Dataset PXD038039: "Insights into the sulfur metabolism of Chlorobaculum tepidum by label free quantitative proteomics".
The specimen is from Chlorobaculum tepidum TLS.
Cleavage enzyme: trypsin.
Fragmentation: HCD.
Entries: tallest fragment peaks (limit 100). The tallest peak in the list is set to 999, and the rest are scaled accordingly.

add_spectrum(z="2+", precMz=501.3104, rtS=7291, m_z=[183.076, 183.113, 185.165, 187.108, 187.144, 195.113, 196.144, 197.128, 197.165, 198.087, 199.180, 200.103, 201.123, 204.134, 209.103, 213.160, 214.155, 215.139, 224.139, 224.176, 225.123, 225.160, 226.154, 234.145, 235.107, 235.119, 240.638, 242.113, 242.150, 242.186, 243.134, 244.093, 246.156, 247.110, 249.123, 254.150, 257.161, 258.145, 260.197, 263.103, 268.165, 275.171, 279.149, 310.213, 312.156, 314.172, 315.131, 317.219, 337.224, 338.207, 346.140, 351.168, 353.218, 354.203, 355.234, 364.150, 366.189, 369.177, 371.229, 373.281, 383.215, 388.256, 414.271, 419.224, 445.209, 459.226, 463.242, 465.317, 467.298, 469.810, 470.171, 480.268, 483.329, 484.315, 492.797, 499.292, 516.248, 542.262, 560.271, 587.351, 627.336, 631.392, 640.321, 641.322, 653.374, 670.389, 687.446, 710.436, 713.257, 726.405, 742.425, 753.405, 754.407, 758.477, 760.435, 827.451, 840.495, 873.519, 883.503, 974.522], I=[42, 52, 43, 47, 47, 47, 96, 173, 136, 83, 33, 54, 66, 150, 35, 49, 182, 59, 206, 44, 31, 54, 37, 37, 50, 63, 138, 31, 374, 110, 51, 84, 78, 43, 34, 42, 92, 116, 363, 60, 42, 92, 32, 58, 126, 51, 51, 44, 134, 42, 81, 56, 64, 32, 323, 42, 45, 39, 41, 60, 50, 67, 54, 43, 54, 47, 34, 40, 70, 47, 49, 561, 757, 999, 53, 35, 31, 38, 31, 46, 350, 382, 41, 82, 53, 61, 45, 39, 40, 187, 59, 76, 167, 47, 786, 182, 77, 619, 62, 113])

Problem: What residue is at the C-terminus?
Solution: Arginine (R)

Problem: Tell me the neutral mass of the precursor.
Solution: A neutral mass of 1000.606 Da follows from (m/z − 1.00728) × 2.

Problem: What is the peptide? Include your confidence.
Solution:
1. KLEFPLVR	very high, 98%

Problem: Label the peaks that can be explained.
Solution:
631.392: y5
760.435: y6
873.519: y7
242.186: b2
371.229: b3
257.161: y2-NH3
467.298: y4-NH3
742.425: y6-H2O
224.176: b2-H2O
225.160: b2-NH3
353.218: b3-H2O
354.203: b3-NH3
492.797: precursor-NH3++
310.213: PLV internal
Likely also present: ASGPVDFTVFPHAR, 3+, precursor 500.93. Ions: y2 246.156, y3 383.215, y4 480.268, y5 627.336, y6 726.405, y7 827.451, y8 974.522